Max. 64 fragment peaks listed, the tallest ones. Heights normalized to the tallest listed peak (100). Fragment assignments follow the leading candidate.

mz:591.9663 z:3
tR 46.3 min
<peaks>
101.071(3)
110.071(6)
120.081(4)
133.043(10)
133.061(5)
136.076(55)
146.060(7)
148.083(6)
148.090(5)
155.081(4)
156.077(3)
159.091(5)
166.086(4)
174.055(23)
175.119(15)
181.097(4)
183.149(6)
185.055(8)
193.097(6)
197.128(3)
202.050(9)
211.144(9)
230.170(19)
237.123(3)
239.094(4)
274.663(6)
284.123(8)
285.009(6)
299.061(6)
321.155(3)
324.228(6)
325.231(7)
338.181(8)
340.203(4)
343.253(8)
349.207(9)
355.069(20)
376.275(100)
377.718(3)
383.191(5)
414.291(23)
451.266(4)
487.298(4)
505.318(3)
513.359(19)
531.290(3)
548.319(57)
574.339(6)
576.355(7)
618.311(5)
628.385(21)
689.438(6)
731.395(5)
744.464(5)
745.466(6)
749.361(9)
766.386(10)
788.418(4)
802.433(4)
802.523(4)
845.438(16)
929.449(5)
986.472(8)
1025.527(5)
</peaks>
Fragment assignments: 175.119 = y1 +R, 338.181 = y2 +Y, 451.266 = y3 +L, 548.319 = y4 +P, 274.663 = y4^2, 766.386 = y5 +W(+31.99), 929.449 = y6 +Y, 986.472 = y7 +G, 343.253 = b1 +(+229.16)-L, 414.291 = b2 +A, 513.359 = b3 +V, 628.385 = b4 +D, 788.418 = b5 +C(+57.02), 845.438 = b6 +G, 321.155 = y2-NH3, 531.290 = y4-NH3, 749.361 = y5-NH3, 183.149 = internal PL-CO, 211.144 = internal PL, 133.043 = imm C(cam), 136.076 = imm Y, 159.091 = imm W, 230.170 = tag ion
Proposed sequence: (+229.16)-LAVDC(+57.02)GYW(+31.99)PLYR, probability 90%
Theoretical neutral mass: 1772.8759 Da; Precursor mass error: +0.7 ppm; Bond coverage: 11 of 11; Protein match: Pyruvate:ferredoxin oxidoreductase (nifJ, A0ABX6NC80); Residues: 1093-1104; Species: Oceanidesulfovibrio marinus; Observed mass: 1772.877 Da

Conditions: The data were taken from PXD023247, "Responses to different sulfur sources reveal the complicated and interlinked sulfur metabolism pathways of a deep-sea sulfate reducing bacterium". Organism: Oceanidesulfovibrio marinus. Conditions of this sample: run type: fraction series; strain: CS1; material: cells. Peptides were produced with trypsin as the protease. The instrument in this experiment was Q Exactive Plus; ions were fragmented by HCD.